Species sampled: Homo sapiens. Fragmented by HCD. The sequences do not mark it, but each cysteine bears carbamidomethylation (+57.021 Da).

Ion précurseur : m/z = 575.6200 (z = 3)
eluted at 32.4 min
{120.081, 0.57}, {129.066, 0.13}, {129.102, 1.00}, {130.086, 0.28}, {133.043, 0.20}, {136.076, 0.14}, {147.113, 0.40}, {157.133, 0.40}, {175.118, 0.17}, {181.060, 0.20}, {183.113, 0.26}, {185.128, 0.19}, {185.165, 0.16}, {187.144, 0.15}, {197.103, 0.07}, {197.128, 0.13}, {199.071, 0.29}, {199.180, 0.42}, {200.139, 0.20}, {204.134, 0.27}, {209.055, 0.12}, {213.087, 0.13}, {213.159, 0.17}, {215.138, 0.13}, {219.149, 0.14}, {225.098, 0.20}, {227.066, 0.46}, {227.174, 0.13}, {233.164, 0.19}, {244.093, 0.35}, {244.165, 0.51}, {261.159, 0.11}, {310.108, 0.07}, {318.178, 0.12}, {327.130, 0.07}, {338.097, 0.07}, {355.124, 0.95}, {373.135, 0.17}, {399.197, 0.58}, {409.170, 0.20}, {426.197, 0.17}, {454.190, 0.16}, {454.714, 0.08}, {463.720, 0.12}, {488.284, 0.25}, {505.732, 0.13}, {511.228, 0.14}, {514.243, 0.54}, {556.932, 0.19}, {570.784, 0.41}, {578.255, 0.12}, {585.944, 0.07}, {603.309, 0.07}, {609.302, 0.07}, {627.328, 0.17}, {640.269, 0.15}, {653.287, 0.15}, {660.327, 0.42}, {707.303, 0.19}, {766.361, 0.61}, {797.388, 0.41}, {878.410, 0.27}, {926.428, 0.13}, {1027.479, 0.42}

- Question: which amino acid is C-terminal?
  K = lysine.

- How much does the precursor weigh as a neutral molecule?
  1723.838 Da. Working: subtract the proton mass 1.00728 from the m/z, then multiply by 3.

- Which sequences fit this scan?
  #1 EDQVLITEHGDLGNGK (confidence 0.99)

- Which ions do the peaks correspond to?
  129.102 → y1-H2O
355.124 → b3-H2O
399.197 → y8 2+
514.243 → y10 2+
227.066 → b2-H2O
660.327 → y7
199.180 → internal LI-CO
1027.479 → y10
570.784 → y11 2+
797.388 → y8
147.113 → y1
244.093 → internal DQ
130.086 → y1-NH3
204.134 → y2
488.284 → y5
373.135 → b3
627.328 → y12 2+
213.159 → internal VL
185.165 → internal VL-CO
454.190 → b4-H2O
187.144 → internal IT-CO
215.138 → internal IT
227.174 → internal LI
505.732 → y10-NH3 2+
197.128 → internal IT-H2O
926.428 → y9
463.720 → y9 2+
318.178 → y3
454.714 → y9-H2O 2+
603.309 → y6

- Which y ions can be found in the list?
  y1, y2, y3, y5, y6, y7, y8, y9, y10, y11 and y12.